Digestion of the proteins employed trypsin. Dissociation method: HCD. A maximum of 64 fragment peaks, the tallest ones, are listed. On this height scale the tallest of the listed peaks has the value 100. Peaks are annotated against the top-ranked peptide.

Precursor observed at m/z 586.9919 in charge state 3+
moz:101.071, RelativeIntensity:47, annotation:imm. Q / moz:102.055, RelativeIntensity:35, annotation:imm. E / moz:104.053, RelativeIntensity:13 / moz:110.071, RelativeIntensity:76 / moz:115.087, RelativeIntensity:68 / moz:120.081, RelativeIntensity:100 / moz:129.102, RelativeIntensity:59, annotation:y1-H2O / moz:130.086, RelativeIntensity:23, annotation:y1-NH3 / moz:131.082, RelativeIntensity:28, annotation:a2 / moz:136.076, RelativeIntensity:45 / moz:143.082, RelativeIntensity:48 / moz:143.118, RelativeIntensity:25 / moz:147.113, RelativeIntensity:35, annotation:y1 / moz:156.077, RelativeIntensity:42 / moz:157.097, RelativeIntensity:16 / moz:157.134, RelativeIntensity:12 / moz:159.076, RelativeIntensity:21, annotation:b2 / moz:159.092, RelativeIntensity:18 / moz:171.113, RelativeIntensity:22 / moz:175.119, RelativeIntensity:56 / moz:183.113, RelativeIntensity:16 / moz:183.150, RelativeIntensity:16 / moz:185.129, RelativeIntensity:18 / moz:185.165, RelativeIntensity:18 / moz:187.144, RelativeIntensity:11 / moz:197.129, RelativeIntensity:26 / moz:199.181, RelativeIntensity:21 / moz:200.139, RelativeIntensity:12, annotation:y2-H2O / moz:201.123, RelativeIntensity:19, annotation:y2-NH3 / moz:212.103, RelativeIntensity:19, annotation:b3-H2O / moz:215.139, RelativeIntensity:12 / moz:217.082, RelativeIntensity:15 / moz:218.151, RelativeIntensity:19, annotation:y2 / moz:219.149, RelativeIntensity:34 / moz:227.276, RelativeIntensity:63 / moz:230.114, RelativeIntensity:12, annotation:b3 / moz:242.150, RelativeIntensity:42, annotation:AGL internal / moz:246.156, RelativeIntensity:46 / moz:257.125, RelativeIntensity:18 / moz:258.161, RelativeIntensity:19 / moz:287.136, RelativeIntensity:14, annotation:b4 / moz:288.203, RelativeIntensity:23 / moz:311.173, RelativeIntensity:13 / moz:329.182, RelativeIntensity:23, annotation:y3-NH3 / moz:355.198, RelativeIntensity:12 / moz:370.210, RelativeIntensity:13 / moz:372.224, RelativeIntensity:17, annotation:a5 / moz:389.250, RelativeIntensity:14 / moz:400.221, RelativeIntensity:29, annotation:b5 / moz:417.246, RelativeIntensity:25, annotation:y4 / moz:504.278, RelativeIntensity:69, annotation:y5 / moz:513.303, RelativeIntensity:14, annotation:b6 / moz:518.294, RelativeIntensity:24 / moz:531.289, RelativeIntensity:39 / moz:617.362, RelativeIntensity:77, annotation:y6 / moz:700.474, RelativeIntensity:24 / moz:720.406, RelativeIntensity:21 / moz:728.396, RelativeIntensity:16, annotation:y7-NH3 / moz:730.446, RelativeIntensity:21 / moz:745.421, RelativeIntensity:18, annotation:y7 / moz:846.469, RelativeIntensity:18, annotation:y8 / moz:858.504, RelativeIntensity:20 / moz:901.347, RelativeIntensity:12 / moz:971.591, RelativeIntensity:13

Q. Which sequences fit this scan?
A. ASAGLIISEATQISAQAK 0.99

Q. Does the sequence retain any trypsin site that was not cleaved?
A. There are none.